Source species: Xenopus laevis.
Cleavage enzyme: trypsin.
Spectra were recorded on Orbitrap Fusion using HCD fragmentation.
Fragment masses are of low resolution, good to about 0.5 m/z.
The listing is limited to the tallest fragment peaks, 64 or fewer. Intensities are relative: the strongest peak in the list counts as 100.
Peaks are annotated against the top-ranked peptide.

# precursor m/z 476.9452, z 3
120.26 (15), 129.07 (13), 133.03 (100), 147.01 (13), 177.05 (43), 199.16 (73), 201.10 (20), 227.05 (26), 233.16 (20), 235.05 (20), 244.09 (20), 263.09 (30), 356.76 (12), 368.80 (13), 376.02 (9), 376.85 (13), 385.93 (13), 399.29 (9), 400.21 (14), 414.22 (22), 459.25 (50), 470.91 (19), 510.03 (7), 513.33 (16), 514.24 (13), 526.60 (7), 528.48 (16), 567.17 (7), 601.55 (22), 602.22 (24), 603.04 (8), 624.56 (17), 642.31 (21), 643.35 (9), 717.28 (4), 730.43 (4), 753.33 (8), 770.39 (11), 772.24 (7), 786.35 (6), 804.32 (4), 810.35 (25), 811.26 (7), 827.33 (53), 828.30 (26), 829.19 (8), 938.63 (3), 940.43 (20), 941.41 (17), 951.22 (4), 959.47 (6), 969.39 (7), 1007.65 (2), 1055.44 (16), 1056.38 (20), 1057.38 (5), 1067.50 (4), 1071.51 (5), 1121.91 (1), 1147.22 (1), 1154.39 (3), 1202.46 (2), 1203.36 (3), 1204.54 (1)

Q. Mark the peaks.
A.
147.01 y1
244.09 y2
400.21 y3
513.33 y4
642.31 y5
770.39 y6
385.93 y6^2
827.33 y7
414.22 y7^2
940.43 y8
1055.44 y9
528.48 y9^2
1202.46 y10
601.55 y10^2
227.05 b2
602.22 b5
129.07 y1-H2O
753.33 y6-NH3
376.85 y6-H2O^2
810.35 y7-NH3
199.16 a2
603.04 b5 iso1
643.35 y5 iso1
811.26 y7-NH3 iso1
828.30 y7 iso1

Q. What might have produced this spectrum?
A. IIFDLGQELRPK, 0.99

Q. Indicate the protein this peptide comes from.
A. Huntingtin-interacting protein 1-related protein (XELAEV_18010617mg, A0A974DUG8), residues 760 to 771 (other genes whose proteins hold it: 1).